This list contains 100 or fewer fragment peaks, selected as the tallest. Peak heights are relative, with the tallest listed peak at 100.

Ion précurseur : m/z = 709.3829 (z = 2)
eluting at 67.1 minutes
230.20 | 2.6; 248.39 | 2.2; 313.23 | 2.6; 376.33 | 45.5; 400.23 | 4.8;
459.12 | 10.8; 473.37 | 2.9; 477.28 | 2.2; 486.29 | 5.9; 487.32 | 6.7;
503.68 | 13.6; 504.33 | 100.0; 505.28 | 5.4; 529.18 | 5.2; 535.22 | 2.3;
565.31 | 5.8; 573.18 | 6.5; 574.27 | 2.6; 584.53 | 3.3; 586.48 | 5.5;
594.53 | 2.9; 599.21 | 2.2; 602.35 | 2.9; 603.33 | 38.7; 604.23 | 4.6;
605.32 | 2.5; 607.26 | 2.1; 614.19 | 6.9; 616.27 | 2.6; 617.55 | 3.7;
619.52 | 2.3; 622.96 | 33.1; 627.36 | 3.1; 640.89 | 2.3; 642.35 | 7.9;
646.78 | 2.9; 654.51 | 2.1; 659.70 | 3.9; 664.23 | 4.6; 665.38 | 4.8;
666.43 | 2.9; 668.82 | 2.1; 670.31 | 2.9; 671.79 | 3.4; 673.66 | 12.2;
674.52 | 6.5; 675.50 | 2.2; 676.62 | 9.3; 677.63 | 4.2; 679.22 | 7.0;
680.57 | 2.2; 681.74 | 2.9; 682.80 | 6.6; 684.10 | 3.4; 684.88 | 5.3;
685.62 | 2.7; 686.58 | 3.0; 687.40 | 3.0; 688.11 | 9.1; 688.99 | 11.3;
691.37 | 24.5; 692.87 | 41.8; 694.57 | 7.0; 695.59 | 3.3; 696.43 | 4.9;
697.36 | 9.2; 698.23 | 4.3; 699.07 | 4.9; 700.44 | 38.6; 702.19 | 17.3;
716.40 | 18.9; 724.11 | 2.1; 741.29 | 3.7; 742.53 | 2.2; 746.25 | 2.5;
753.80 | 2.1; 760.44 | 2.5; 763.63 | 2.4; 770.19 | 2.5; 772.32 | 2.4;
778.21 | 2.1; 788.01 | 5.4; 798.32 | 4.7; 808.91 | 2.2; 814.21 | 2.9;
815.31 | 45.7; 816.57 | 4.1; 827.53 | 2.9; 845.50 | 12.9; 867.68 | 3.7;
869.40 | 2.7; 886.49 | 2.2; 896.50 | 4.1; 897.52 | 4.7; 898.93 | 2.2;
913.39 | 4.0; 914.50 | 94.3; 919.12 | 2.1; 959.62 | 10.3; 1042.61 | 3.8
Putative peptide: (ac)-MDK(ac)NELVQK(tmt)
P(correct): 99%
Other candidates: none
Modified residues: acetylation on the N-terminus, acetylation on K3 and a TMT 6/10/11-plex tag on K9 | Calculated mass: 1416.7486 Da | Mass error: +1.9 ppm | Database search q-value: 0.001 | Protein match: 14-3-3 protein zeta/delta (YWHAZ, P63104) | Residues: 1-9
What each peak is:
m/z 376.33: y1
m/z 504.33: y2
m/z 603.33: y3
m/z 716.40: y4
m/z 845.50: y5
m/z 959.62: y6
m/z 622.96: y8++
m/z 459.12: b3
m/z 573.18: b4
m/z 702.19: b5
m/z 815.31: b6
m/z 914.50: b7
m/z 486.29: y2-H2O
m/z 827.53: y5-H2O
m/z 798.32: b6-NH3
m/z 700.44: parent-H2O++
m/z 505.28: y2 isotope
m/z 574.27: b4 isotope
m/z 604.23: y3 isotope

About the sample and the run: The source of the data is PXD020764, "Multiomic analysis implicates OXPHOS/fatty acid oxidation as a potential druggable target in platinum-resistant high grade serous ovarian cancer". Taxon: Homo sapiens. Paired high grade serous ovarian cancer cell lines taken from three patients before and after acquiring platinum resistance were treated with carboplatin (8 and 24 hours) or vehicle, in biological triplicate, and profiled by multiomics to find pathways linked to resistance. These runs are the acetylome of the cell lines, multiplexed as six TMT-10plex groups, each with a pooled bridge channel. Conditions of this sample: material: cells; health: high grade serous ovarian cancer; extract: acetyl-lysine peptide enrichment (acetylome); multiplexed conditions: cell line pairs (platinum-sensitive and resistant), carboplatin 8 h, 24 h or vehicle, plus bridge channel. Digestion was done with trypsin. Setup: Orbitrap Fusion, CID. MS2 resolution: low (0.5 m/z tolerance).